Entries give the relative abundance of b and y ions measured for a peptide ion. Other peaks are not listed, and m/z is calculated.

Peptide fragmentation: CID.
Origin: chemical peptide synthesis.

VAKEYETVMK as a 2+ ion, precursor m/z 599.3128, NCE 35
171.11  1% (b2), 278.15  6% (y2)
296.16  1% (b5 2+), 299.21  4% (b3)
304.16  1% (y5 2+), 377.22  2% (y3)
411.21  1% (b7 2+), 428.25  17% (b4)
450.21  1% (y7 2+), 460.74  1% (b8 2+)
478.27  13% (y4), 514.26  100% (y8 2+)
526.26  2% (b9 2+), 549.78  46% (y9 2+)
591.31  8% (b5), 607.31  6% (y5)
720.36  8% (b6), 770.38  39% (y6)
821.40  2% (b7), 899.42  55% (y7)
920.47  9% (b8), 1027.51  13% (y8)
1051.51  11% (b9), 1098.55  2% (y9)

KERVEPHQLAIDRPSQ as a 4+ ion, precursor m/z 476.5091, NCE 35
147.08  4% (y1), 214.79  1% (b5 3+)
234.11  1% (y2), 244.13  1% (y4 2+)
247.14  1% (b6 3+), 257.16  1% (b4 2+)
258.14  2% (b2), 292.83  2% (b7 3+)
301.65  1% (y5 2+), 321.68  1% (b5 2+)
331.16  2% (y3), 335.51  11% (b8 3+)
358.19  10% (y6 2+), 370.21  1% (b6 2+)
373.21  20% (b9 3+), 388.88  1% (y10 3+)
393.71  2% (y7 2+), 396.89  26% (b10 3+)
414.25  1% (b3), 421.23  1% (y11 3+)
434.58  3% (b11 3+), 438.74  12% (b7 2+)
450.25  1% (y8 2+), 472.92  1% (b12 3+)
487.26  2% (y4), 497.26  1% (y13 3+)
502.77  14% (b8 2+), 513.31  1% (b4)
514.28  2% (y9 2+), 524.96  3% (b13 3+)
549.30  8% (y14 3+), 559.31  7% (b9 2+)
582.81  1% (y10 2+), 586.32  100% (b15 3+)
592.31  10% (y15 3+), 594.83  9% (b10 2+)
602.29  13% (y5), 631.34  2% (y11 2+)
642.36  1% (b5), 651.37  2% (b11 2+)
708.88  1% (b12 2+), 715.37  15% (y6)
739.41  1% (b6), 786.41  10% (y7)
823.44  4% (y14 2+), 835.46  1% (b14 2+)
876.47  1% (b7), 878.98  1% (b15 2+)
899.49  1% (y8), 1027.55  1% (y9)

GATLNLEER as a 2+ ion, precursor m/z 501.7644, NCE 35
175.12  6% (y1), 230.11  17% (b3)
304.16  25% (y2), 343.20  16% (b4)
387.21  2% (y6 2+), 433.20  56% (y3)
437.74  82% (y7 2+), 457.24  9% (b5)
473.25  2% (y8 2+), 546.29  34% (y4)
570.32  15% (b6), 660.33  100% (y5)
699.37  6% (b7), 773.42  26% (y6)
828.41  6% (b8), 874.46  11% (y7)

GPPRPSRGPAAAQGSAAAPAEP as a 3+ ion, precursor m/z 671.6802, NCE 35
245.11  1% (y2), 252.13  1% (b3)
253.15  1% (b5 2+), 316.15  1% (y3)
403.23  1% (b8 2+), 408.24  1% (b4)
413.20  8% (y4), 484.24  1% (y5)
487.27  1% (b10 2+), 555.28  1% (y6)
558.31  1% (b12 2+), 592.32  1% (b6)
622.34  1% (b13 2+), 626.31  1% (y7)
694.36  1% (b15 2+), 711.36  1% (y16 2+)
713.35  1% (y8), 729.88  2% (b16 2+)
754.88  1% (y17 2+), 765.40  7% (b17 2+)
770.37  1% (y9), 800.92  72% (b18 2+)
803.40  1% (y18 2+), 805.44  1% (b8)
849.45  1% (b19 2+), 881.45  1% (y19 2+)
884.96  13% (b20 2+), 898.43  1% (y10)
929.98  1% (y20 2+), 949.48  100% (b21 2+)
978.51  1% (y21 2+), 1044.57  1% (b11)
1111.54  1% (y13), 1265.61  1% (y15)

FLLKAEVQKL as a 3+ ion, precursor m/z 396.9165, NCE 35
130.60  1% (y2 2+), 132.10  12% (y1)
194.63  1% (y3 2+), 244.17  1% (y4 2+)
260.20  4% (y2), 261.16  19% (b2)
287.19  1% (b5 2+), 308.69  3% (y5 2+)
344.21  4% (y6 2+), 374.24  15% (b3)
388.26  30% (y3), 401.25  1% (b7 2+)
408.25  5% (y7 2+), 464.79  64% (y8 2+)
465.28  100% (b8 2+), 487.32  1% (y4)
502.34  2% (b4), 521.34  16% (y9 2+)
529.32  14% (b9 2+), 573.38  3% (b5)
616.37  1% (y5), 687.40  2% (y6)
702.42  1% (b6), 801.49  1% (b7)
815.50  1% (y7), 929.55  1% (b8)

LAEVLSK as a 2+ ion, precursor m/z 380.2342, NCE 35
147.11  4% (y1), 185.13  37% (b2)
234.14  8% (y2), 288.17  3% (y5 2+)
314.17  8% (b3), 347.23  8% (y3)
413.24  5% (b4), 446.30  13% (y4)
526.32  3% (b5), 575.34  100% (y5)
613.36  5% (b6), 646.38  25% (y6)

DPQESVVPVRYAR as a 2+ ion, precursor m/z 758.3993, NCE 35
341.15  1% (b3), 381.22  1% (y6 2+)
409.22  1% (y3), 430.76  1% (y7 2+)
470.19  1% (b4), 480.29  1% (y8 2+)
523.81  2% (y9 2+), 557.22  1% (b5)
565.32  1% (y4), 588.33  1% (y10 2+)
652.36  2% (y11 2+), 656.29  1% (b6)
664.39  1% (y5), 671.34  1% (b12 2+)
700.89  100% (y12 2+), 761.44  1% (y6)
860.51  1% (y7), 951.48  1% (b9)
959.58  1% (y8), 1046.61  1% (y9)
1107.58  1% (b10), 1175.65  1% (y10)
1303.71  1% (y11), 1341.68  1% (b12)

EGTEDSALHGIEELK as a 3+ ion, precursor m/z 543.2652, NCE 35
187.07  1% (b2), 195.12  1% (y3 2+)
260.20  12% (y2), 288.12  3% (b3)
316.19  1% (y5 2+), 344.70  1% (y6 2+)
389.24  3% (y3), 413.23  44% (y7 2+)
417.16  2% (b4), 469.77  40% (y8 2+)
499.21  2% (b10 2+), 505.29  48% (y9 2+)
518.28  18% (y4), 548.80  45% (y10 2+)
555.76  1% (b11 2+), 606.32  100% (y11 2+)
619.22  1% (b6), 620.28  1% (b12 2+)
670.84  33% (y12 2+), 684.80  13% (b13 2+)
688.39  9% (y6), 690.26  2% (b7)
721.36  14% (y13 2+), 741.34  2% (b14 2+)
749.87  5% (y14 2+), 803.34  1% (b8)
825.45  3% (y7), 938.53  1% (y8)
940.40  2% (b9)

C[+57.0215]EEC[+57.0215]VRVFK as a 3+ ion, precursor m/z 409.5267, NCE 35
147.11  7% (y1), 197.13  1% (y3 2+)
275.18  12% (y4 2+), 290.08  14% (b2)
294.18  4% (y2), 324.71  13% (y5 2+)
393.25  9% (y3), 404.73  14% (y6 2+)
417.67  7% (b6 2+), 419.12  5% (b3)
467.20  18% (b7 2+), 469.25  100% (y7 2+)
533.77  27% (y8 2+), 540.73  14% (b8 2+)
549.35  33% (y4), 579.15  2% (b4)
648.42  3% (y5), 678.22  1% (b5)
808.45  1% (y6), 834.32  1% (b6)
933.39  3% (b7), 1080.46  1% (b8)

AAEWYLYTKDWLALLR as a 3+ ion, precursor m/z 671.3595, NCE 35
201.15  2% (y3 2+), 272.12  7% (b3)
288.20  7% (y2), 293.21  2% (y5 2+)
386.25  6% (y6 2+), 401.29  20% (y3)
458.20  6% (b4), 472.32  71% (y4)
507.81  13% (y8 2+), 558.33  42% (y9 2+)
563.78  46% (b9 2+), 585.41  49% (y5)
621.27  29% (b5), 621.30  29% (b10 2+)
639.86  32% (y10 2+), 696.41  27% (y11 2+)
714.34  40% (b11 2+), 734.35  18% (b6)
770.88  31% (b12 2+), 771.49  63% (y6)
777.94  47% (y12 2+), 806.40  15% (b13 2+)
862.94  16% (b14 2+), 870.98  60% (y13 2+)
886.51  100% (y7), 897.41  22% (b7)
919.48  18% (b15 2+), 935.50  40% (y14 2+)
971.02  7% (y15 2+), 998.46  7% (b8)
1014.61  3% (y8), 1115.66  3% (y9)
1126.56  2% (b9), 1241.58  6% (b10)
1278.72  1% (y10), 1427.66  4% (b11)

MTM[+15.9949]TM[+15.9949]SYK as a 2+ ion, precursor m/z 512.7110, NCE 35
147.11  1% (y1), 233.10  23% (b2)
310.18  5% (y2), 323.15  1% (y5 2+)
380.13  4% (b3), 397.21  25% (y3)
447.19  59% (y7 2+), 481.18  91% (b4)
544.24  9% (y4), 628.21  5% (b5)
645.29  43% (y5), 715.25  3% (b6)
792.33  100% (y6), 878.31  6% (b7)
893.37  50% (y7)

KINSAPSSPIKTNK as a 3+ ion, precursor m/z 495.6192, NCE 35
147.11  1% (y1), 222.13  1% (b4 2+)
242.19  3% (b2), 245.65  1% (y4 2+)
257.65  1% (b5 2+), 261.16  2% (y2)
302.19  1% (y5 2+), 306.18  1% (b6 2+)
349.70  2% (b7 2+), 350.72  50% (y6 2+)
356.23  2% (b3), 362.20  10% (y3)
393.21  1% (b8 2+), 394.24  13% (y7 2+)
437.75  1% (y8 2+), 441.74  1% (b9 2+)
443.26  3% (b4), 486.28  21% (y9 2+)
490.30  41% (y4), 498.28  1% (b10 2+)
514.30  23% (b5), 521.80  10% (y10 2+)
562.33  1% (b11 2+), 565.31  12% (y11 2+)
603.38  9% (y5), 611.35  1% (b6)
622.34  70% (y12 2+), 669.87  23% (b13 2+)
678.88  100% (y13 2+), 698.38  10% (b7)
700.44  40% (y6), 785.42  22% (b8)
787.47  7% (y7), 874.50  4% (y8)
882.47  1% (b9), 971.55  15% (y9)
995.55  3% (b10), 1042.59  1% (y10)
1123.65  1% (b11), 1129.62  1% (y11)
1224.69  1% (b12), 1243.66  1% (y12)

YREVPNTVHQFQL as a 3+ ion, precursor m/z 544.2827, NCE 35
225.11  1% (b3 2+), 260.16  2% (y2)
274.64  1% (b4 2+), 320.17  1% (b2)
323.17  1% (b5 2+), 380.19  1% (b6 2+)
386.21  1% (y6 2+), 407.23  1% (y3)
430.72  2% (b7 2+), 480.25  3% (b8 2+)
493.76  1% (y8 2+), 535.29  23% (y4)
548.28  1% (b4), 612.81  2% (b10 2+)
645.34  1% (b5), 656.34  1% (y11 2+)
672.35  1% (y5), 686.34  21% (b11 2+)
734.39  1% (y12 2+), 750.37  100% (b12 2+)
759.38  1% (b6), 771.41  1% (y6)
860.43  1% (b7), 872.46  1% (y7)
959.49  1% (b8), 986.51  1% (y8)
1083.56  1% (y9), 1371.68  1% (b11)